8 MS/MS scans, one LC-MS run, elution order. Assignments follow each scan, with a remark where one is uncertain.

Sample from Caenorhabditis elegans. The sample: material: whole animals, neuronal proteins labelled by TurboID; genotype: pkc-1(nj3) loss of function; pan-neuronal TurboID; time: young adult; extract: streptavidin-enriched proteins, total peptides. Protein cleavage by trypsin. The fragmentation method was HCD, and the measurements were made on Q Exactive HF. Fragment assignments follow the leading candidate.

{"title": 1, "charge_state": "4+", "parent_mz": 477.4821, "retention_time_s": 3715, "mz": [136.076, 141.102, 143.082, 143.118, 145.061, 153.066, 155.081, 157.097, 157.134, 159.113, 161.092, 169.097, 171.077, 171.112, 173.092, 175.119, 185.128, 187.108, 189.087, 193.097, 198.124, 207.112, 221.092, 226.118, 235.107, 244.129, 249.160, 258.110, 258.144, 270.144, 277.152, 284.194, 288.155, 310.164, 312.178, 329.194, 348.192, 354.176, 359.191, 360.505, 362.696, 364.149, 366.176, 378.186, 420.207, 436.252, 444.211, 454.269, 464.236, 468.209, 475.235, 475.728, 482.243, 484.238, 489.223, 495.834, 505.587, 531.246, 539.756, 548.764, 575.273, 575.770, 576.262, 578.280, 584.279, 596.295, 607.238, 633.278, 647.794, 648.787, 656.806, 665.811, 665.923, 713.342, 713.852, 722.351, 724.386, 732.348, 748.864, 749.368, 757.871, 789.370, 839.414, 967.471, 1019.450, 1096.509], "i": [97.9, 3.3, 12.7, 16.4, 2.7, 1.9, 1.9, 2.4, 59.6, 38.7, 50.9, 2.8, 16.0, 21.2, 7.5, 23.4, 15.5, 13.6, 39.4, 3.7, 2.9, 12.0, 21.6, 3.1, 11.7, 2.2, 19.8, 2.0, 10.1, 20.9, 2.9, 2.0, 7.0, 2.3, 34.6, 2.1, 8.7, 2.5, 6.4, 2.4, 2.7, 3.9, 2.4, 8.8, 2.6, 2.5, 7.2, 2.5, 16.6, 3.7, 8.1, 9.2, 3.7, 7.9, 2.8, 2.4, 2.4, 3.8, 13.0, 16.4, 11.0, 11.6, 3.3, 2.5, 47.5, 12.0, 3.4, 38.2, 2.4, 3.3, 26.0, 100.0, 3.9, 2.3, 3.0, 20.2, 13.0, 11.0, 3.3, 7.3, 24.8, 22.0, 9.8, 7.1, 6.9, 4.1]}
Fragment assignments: no assignments
ID: not identified

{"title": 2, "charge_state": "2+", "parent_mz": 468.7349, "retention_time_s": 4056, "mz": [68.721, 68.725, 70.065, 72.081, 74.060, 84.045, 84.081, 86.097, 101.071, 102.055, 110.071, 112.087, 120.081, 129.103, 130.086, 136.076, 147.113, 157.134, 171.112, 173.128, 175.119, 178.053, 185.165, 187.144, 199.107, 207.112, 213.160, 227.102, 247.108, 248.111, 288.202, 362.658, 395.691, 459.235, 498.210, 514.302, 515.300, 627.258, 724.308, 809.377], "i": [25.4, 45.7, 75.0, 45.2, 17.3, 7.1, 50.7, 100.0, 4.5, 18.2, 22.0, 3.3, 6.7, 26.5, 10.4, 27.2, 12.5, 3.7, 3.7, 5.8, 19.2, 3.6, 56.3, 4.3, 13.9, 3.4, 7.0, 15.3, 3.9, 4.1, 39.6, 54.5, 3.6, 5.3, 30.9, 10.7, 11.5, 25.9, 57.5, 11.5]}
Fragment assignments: 70.065 P immonium; 72.081 V immonium; 84.045 E-18 immonium; 86.097 L/I immonium; 102.055 E immonium; 112.087 R-17 immonium; 136.076 Y immonium; 175.119 y1; 185.165 a2; 199.107 int(PE-28); 213.160 b2; 227.102 int(PE); 362.658 y5^2; 498.210 y3; 627.258 y4; 724.308 y5
ID: VIPEYC(+57.02)R
Est. probability: 60%

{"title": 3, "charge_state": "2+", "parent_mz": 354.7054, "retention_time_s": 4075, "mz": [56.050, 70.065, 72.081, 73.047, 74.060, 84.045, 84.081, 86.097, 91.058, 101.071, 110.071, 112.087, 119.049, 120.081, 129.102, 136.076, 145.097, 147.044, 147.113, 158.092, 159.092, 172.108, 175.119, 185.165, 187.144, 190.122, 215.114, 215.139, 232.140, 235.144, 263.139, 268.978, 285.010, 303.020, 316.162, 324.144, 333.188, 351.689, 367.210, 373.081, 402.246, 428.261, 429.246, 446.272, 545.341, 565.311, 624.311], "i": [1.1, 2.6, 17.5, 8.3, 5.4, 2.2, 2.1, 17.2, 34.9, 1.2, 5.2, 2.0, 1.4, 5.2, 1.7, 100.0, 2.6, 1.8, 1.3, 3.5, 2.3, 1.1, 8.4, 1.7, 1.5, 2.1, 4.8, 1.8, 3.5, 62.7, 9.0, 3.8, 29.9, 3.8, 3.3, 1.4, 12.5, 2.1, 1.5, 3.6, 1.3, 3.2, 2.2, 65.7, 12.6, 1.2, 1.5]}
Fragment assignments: no assignments
ID: unknown

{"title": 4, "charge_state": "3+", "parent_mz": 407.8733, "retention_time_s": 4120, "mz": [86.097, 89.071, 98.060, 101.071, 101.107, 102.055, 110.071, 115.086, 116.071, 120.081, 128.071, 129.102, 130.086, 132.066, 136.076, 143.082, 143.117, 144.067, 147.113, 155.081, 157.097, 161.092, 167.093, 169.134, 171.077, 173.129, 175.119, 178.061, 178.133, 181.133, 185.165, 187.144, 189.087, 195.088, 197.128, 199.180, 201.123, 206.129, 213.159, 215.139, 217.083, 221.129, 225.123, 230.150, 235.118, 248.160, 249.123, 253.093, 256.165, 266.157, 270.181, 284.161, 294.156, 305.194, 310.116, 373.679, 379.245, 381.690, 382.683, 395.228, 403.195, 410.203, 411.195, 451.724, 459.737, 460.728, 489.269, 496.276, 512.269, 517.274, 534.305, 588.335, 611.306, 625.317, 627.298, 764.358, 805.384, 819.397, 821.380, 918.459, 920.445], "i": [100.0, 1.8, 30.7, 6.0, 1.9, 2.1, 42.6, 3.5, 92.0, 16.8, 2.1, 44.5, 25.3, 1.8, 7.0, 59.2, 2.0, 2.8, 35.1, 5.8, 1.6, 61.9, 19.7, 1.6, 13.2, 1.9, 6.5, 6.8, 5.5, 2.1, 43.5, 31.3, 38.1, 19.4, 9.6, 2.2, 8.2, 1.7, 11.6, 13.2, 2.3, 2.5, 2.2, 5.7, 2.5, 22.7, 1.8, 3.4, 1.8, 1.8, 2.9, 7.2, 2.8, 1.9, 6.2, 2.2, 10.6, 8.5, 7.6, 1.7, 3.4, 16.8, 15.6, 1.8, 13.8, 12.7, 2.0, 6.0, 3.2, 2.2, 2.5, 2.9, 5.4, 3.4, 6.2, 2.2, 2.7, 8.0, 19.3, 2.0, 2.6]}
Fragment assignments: no assignments
ID: unassigned

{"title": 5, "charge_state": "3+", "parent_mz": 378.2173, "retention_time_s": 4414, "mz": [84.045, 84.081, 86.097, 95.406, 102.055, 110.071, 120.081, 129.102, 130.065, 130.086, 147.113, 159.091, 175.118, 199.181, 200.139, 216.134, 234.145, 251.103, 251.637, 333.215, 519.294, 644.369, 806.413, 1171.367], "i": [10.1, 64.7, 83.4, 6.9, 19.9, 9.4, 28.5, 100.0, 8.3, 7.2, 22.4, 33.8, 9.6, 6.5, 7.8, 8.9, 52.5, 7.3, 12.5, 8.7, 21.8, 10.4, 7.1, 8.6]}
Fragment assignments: no assignments
ID: none found

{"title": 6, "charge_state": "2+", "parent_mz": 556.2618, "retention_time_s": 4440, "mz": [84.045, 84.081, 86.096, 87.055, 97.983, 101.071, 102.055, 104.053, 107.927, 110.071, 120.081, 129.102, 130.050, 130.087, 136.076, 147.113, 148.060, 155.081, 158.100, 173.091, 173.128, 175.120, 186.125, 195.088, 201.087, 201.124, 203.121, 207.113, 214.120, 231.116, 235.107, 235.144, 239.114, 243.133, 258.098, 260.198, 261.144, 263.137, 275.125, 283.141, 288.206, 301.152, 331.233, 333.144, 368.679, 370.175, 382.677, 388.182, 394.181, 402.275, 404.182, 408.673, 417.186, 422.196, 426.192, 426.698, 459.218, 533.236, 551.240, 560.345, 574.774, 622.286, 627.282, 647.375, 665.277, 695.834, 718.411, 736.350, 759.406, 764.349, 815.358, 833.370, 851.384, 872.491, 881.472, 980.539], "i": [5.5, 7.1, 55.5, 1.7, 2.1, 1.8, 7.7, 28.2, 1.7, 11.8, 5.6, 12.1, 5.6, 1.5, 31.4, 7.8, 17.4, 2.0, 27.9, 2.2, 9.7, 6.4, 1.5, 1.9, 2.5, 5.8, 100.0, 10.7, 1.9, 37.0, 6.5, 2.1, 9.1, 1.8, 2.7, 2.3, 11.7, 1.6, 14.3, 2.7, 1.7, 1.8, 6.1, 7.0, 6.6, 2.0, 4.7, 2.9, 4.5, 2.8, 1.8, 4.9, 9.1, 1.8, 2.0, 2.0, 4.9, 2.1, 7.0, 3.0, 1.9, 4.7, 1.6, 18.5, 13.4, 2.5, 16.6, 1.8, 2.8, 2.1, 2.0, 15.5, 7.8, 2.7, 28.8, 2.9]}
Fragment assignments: no assignments
ID: none found
A peptide near this m/z would explain some peaks: MVYASSAAAIK [z=2] - 147.113 y1; 231.116 b2; 260.198 y2; 331.233 y3; 394.181 b3; 647.375 y7; 718.411 y8; 881.472 y9; 980.539 y10

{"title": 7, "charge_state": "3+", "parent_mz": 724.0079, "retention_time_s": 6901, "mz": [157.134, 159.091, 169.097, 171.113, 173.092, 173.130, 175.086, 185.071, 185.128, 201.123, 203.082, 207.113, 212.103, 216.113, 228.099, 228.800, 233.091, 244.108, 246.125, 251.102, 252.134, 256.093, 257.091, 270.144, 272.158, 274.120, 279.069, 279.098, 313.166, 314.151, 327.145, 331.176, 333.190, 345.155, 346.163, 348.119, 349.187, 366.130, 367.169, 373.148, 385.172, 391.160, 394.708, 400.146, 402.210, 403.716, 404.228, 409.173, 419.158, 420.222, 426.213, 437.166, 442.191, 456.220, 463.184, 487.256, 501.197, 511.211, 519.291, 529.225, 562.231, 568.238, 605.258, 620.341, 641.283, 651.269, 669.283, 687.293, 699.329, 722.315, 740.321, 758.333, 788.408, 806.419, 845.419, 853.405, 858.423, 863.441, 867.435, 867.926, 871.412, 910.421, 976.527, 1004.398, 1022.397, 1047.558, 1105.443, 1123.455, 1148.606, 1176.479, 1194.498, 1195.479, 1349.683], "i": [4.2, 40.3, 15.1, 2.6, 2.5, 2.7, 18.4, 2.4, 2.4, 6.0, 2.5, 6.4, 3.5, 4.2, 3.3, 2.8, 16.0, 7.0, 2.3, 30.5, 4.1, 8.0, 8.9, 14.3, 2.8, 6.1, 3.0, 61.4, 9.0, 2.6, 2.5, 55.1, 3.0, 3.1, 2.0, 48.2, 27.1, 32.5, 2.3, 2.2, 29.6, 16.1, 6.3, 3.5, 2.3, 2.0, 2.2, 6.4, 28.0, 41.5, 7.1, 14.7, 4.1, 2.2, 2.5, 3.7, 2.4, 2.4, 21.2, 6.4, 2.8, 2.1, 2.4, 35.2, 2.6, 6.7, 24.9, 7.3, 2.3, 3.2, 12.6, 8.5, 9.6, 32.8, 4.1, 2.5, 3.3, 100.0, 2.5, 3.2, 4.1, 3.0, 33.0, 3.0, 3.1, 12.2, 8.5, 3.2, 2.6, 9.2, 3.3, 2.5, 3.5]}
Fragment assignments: no assignments
ID: no confident match

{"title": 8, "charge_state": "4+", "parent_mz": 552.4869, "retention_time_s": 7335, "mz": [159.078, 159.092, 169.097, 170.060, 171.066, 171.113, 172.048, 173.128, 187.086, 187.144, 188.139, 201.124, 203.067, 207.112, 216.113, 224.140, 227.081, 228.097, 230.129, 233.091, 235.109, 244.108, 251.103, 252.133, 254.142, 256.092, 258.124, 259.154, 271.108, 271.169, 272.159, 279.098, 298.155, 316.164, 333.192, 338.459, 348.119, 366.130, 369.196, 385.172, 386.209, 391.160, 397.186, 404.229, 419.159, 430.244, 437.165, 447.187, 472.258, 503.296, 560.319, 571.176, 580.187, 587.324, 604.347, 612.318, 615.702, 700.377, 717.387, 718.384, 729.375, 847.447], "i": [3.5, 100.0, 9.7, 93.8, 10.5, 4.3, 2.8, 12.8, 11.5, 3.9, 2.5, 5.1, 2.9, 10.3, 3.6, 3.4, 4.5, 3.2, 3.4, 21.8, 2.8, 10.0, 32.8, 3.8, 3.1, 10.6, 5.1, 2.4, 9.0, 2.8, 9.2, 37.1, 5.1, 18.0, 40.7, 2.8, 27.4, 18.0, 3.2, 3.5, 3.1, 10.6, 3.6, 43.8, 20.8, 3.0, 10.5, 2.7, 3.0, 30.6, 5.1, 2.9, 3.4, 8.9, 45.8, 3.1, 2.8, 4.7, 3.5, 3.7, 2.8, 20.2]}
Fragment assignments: no assignments
ID: unassigned